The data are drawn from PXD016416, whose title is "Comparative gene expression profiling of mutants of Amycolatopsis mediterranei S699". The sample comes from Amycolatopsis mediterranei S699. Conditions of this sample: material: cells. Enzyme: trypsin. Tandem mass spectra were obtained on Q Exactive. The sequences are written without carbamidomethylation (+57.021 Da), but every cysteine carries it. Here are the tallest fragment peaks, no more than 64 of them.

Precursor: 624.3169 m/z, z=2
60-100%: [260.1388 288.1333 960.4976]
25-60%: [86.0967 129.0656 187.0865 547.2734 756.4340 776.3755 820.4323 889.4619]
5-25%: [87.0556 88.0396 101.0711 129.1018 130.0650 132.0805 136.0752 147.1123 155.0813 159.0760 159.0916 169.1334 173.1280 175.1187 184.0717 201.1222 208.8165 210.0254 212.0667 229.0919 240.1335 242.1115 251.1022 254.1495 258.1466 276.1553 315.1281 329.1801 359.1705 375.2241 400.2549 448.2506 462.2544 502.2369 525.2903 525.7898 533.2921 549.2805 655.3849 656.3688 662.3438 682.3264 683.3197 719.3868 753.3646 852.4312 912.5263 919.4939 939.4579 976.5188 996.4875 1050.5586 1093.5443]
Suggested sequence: TWALNEASVEK
Reliability: 99%
Modifications: none; Molecular formula: C55H86N14O19; Precursor error: -0.1 ppm; Cleavages seen: 8 of 10; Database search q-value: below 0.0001; From protein: NAD kinase (nadK, A0A9R0P1K5); Position in protein: 150-160; Species: Amycolatopsis mediterranei
Fragment assignments: {"y9": 960.4976, "a2": 260.1388, "b2": 288.1333, "imm(L/I)": 86.0967, "y7": 776.3755, "y8": 889.4619, "b3": 359.1705, "y5": 533.2921, "y4": 462.2544, "imm(W)": 159.0916, "y1-H2O": 129.1018, "y2-H2O": 258.1466, "y1": 147.1123, "imm(N)": 87.0556, "y2": 276.1553, "y3": 375.2241, "int(NEA)": 315.1281}
Probably co-isolated: ASIGVTGLAVM[Oxidation]GR, 2+, precursor 624.34. Ions: b2 159.0760, y1 175.1187, b4 329.1801, y5 549.2805, y7 719.3868, y8 820.4323, y10 976.5188